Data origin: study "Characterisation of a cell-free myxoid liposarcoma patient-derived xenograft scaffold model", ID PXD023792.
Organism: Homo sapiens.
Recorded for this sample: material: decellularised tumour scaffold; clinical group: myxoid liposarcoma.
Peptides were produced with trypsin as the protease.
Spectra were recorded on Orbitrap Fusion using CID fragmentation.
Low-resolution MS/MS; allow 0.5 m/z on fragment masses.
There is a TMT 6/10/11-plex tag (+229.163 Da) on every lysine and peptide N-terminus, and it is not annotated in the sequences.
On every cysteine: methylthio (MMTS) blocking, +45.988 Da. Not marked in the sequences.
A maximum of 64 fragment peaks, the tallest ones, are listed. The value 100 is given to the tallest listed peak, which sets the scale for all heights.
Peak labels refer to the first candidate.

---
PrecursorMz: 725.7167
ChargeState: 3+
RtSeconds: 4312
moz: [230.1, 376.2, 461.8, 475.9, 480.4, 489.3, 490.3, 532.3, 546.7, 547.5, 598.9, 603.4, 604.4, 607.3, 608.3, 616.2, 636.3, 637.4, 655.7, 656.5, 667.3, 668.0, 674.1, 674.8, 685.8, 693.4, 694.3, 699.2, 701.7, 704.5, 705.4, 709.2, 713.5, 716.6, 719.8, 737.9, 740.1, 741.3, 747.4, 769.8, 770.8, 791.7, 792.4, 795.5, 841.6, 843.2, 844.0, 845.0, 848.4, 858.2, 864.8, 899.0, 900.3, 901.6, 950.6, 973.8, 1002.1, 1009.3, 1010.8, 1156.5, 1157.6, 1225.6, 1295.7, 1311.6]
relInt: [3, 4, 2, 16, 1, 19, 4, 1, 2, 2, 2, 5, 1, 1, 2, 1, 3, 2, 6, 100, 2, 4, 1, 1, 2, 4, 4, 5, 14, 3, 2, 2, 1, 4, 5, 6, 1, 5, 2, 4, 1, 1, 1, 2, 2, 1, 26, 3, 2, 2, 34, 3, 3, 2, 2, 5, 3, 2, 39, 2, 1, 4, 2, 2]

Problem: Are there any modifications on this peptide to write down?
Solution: No reportable modification.

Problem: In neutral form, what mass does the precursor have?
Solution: 2174.128 Da. Working: subtract the proton mass 1.00728 from the m/z, then multiply by 3.

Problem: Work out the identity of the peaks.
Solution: y1+ +K at 376.2, y2+ +I at 489.3, y4+ +PD at 701.7, y5+ +Y at 864.8, y8+ +PCD at 1225.6, y11++ +TLK at 899.0, b4+ at 950.6, b4++ at 475.9, b7++ +PCD at 656.5, b8++ +Y at 737.9, b10++ +PD at 844.0, precursor-H2O+++ at 719.8

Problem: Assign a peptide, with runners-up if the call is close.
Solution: CTLKPCDYPDIK
Confidence in the match: 0.99

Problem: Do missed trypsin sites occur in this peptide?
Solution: None were missed.